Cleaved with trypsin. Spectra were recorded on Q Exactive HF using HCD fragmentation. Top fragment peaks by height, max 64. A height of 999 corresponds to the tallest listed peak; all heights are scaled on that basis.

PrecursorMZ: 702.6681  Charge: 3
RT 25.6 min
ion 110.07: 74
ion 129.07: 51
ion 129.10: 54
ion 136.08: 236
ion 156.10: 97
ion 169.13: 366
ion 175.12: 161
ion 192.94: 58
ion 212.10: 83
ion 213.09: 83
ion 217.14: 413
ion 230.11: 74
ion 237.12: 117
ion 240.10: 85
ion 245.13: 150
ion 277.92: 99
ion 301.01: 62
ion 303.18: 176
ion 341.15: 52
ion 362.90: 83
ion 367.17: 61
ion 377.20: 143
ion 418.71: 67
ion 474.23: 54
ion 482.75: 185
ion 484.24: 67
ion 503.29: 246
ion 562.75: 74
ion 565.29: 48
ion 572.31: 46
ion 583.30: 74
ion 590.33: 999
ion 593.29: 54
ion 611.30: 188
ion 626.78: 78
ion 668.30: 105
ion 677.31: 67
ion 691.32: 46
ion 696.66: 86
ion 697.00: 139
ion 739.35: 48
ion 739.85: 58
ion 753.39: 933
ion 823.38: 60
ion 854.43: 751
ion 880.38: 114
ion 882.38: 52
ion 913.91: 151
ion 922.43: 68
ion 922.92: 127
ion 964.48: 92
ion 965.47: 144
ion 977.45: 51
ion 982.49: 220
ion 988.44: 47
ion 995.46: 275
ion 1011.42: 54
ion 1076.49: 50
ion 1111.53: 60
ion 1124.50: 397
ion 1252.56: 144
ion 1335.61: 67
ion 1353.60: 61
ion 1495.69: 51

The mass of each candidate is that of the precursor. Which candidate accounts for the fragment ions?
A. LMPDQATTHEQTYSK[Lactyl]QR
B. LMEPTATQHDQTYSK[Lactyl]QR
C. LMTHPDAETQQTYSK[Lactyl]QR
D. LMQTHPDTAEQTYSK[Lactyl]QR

Answer: D
b and y ions matched: 17 for A, 15 for B, 15 for C and 21 for D.

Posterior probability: 90%
Fragment annotation:
110.07: Imm-H
136.08: Imm-Y
175.12: y1
212.10: internal QT-H2O
213.09: internal PD
217.14: a2
230.11: internal QT
245.13: b2
303.18: y2
367.17: internal QTH
377.20: y5^2
418.71: y6-H2O^2
474.23: b4
482.75: y7-H2O^2
503.29: y3
562.75: b10^2
572.31: y4-H2O
583.30: a5
590.33: y4
593.29: b5-H2O
611.30: b5
626.78: b11^2
668.30: b12-H2O^2
677.31: b12^2
691.32: b6-NH3
696.66: precursor-H2O^3
697.00: precursor-NH3^3
739.35: y12-H2O^2
739.85: y12-H2O^2 isotope
753.39: y5
823.38: b7
854.43: y6
922.43: y15-H2O^2
922.92: y15-NH3^2
964.48: y7-H2O
965.47: y7-NH3
977.45: b9-H2O
982.49: y7
988.44: y16-NH3^2
995.46: b9
1111.53: y8
1124.50: b10
1252.56: b11
1335.61: b12-H2O
1353.60: b12
1495.69: y12